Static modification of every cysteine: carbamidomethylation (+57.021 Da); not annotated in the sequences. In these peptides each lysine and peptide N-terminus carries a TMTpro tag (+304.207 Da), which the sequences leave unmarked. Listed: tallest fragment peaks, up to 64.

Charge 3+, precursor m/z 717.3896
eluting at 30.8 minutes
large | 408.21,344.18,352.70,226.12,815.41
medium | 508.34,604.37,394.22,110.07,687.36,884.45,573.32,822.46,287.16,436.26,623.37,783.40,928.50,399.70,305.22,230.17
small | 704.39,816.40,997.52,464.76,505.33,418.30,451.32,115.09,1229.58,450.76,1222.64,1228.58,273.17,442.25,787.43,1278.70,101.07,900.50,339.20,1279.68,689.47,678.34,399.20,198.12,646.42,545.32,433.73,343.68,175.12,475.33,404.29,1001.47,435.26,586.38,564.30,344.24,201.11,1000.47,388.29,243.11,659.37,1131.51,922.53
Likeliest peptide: MHNQIPQITCDGK (near certain)
Elemental formula: C79[13C]14H154N22[15N]4O27S2; Theoretical neutral mass: 2149.1269 Da; Mass error: +9.3 ppm; Share of listed intensity explained: 63%; Cleavages seen: 11 of 12; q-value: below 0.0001; Protein match: ATP-dependent RNA helicase DDX1 (Ddx1, Q91VR5); Protein's organism: Mus musculus; Stretches of unproven order: P6-Q7
Annotation: 101.07 immonium Q; 110.07 immonium H; 198.12 internal PQ-CO; 226.12 internal PQ; 243.11 internal NQ; 287.16 b2++; 305.22 cleaved tag; 339.20 internal QIP; 344.18 b3++; 399.20 b4-H2O++; 399.70 b4-NH3++; 408.21 b4++; 436.26 b1; 451.32 y1; 464.76 b5++; 508.34 y2; 545.32 a2; 573.32 b2; 623.37 y3; 659.37 a3; 687.36 b3; 783.40 y4; 787.43 a4; 815.41 b4; 884.45 y5; 900.50 a5; 928.50 b5; 997.52 y6; 1222.64 y8

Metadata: The origin of the sample is Mus musculus. Experimental condition: material: medial prefrontal cortex. Proteins were cut into peptides with trypsin. MS used: Orbitrap Fusion Lumos.